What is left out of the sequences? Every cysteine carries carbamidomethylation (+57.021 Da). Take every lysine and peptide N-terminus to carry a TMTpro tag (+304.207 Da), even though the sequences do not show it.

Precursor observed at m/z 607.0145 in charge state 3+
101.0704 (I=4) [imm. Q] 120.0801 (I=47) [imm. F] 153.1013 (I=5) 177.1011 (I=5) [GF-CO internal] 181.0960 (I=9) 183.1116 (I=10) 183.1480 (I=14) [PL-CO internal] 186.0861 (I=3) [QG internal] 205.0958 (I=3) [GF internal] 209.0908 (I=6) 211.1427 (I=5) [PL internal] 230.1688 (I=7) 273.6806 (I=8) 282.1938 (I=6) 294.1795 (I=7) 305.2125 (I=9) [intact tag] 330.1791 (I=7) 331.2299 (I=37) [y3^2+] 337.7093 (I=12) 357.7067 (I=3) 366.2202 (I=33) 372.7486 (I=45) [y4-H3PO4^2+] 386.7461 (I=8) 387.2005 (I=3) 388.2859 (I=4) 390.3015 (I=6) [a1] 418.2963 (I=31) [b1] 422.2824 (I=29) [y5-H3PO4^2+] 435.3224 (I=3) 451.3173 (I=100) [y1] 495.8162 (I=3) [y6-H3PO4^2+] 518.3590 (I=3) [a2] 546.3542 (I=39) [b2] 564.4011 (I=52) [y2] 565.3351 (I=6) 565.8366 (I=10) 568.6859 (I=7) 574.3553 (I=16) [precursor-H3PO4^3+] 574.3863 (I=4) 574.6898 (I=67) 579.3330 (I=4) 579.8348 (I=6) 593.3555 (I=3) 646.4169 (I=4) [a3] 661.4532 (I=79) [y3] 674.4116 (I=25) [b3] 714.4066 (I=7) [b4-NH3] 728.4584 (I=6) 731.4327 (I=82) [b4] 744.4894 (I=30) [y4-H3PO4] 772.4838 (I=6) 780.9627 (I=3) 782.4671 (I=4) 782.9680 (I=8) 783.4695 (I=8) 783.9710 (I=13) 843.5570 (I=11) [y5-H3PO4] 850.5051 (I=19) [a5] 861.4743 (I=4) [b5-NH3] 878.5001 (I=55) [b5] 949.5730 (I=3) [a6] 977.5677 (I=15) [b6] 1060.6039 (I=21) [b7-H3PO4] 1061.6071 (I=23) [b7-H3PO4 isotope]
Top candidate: LQQGFVT(ph)PLK
Posterior probability: 99%
Chemical formula: C69[13C]14H138N15[15N]4O23P; Precursor error: -4.7 ppm; Intensity explained: 74%; Bond coverage: 9 of 9; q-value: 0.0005; Order not shown by the fragments: none

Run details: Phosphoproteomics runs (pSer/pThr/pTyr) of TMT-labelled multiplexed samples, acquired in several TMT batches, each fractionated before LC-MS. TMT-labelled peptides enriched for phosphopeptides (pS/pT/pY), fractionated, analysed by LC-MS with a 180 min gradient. Sample conditions: fraction: 6. The digest was prepared with trypsin. The experiment used HCD for fragmentation.